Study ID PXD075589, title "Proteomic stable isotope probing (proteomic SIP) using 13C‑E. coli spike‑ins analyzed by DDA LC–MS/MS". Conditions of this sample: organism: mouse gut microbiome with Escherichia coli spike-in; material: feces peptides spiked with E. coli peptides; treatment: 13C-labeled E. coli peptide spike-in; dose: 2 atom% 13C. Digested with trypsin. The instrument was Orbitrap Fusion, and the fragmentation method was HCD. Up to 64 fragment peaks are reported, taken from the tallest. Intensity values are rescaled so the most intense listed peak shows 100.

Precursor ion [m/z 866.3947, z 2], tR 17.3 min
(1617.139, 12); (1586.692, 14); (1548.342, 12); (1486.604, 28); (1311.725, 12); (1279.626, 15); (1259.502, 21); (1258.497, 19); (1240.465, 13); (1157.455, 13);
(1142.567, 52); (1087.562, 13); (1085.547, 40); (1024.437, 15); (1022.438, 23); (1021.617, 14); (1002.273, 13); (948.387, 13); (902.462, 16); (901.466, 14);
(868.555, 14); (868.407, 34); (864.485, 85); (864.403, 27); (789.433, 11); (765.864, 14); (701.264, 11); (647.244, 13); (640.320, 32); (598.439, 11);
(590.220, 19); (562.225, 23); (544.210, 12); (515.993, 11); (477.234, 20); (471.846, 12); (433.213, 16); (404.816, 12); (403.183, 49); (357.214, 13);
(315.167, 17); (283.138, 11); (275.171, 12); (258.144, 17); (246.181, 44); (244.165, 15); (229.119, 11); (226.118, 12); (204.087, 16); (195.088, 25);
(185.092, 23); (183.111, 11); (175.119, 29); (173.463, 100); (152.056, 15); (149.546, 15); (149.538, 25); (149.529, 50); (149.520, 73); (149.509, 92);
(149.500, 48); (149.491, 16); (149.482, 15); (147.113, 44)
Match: SDSYHGPSPNSEVEVK, very likely, 90%
Modifications: none; Molecular formula: C73H110N20O29; Error: +0.1 ppm; Cleavage: one end was not made by the enzyme
Labelled peaks:
(1617.139, 12) = none; (1586.692, 14) = none; (1548.342, 12) = none; (1486.604, 28) = b14; (1311.725, 12) = none; (1279.626, 15) = y12; (1259.502, 21) = b12 isotope; (1258.497, 19) = b12; (1240.465, 13) = none; (1157.455, 13) = none;
(1142.567, 52) = y11; (1087.562, 13) = none; (1085.547, 40) = y10; (1024.437, 15) = none; (1022.438, 23) = none; (1021.617, 14) = none; (1002.273, 13) = none; (948.387, 13) = none; (902.462, 16) = y8 isotope; (901.466, 14) = y8;
(868.555, 14) = none; (868.407, 34) = none; (864.485, 85) = none; (864.403, 27) = none; (789.433, 11) = none; (765.864, 14) = none; (701.264, 11) = none; (647.244, 13) = b6; (640.320, 32) = y12^2; (598.439, 11) = none;
(590.220, 19) = b5; (562.225, 23) = a5; (544.210, 12) = none; (515.993, 11) = none; (477.234, 20) = none; (471.846, 12) = none; (433.213, 16) = none; (404.816, 12) = none; (403.183, 49) = none; (357.214, 13) = y3-H2O;
(315.167, 17) = none; (283.138, 11) = none; (275.171, 12) = none; (258.144, 17) = none; (246.181, 44) = y2; (244.165, 15) = none; (229.119, 11) = none; (226.118, 12) = none; (204.087, 16) = none; (195.088, 25) = none;
(185.092, 23) = none; (183.111, 11) = none; (175.119, 29) = none; (173.463, 100) = none; (152.056, 15) = none; (149.546, 15) = none; (149.538, 25) = none; (149.529, 50) = none; (149.520, 73) = none; (149.509, 92) = none;
(149.500, 48) = none; (149.491, 16) = none; (149.482, 15) = none; (147.113, 44) = y1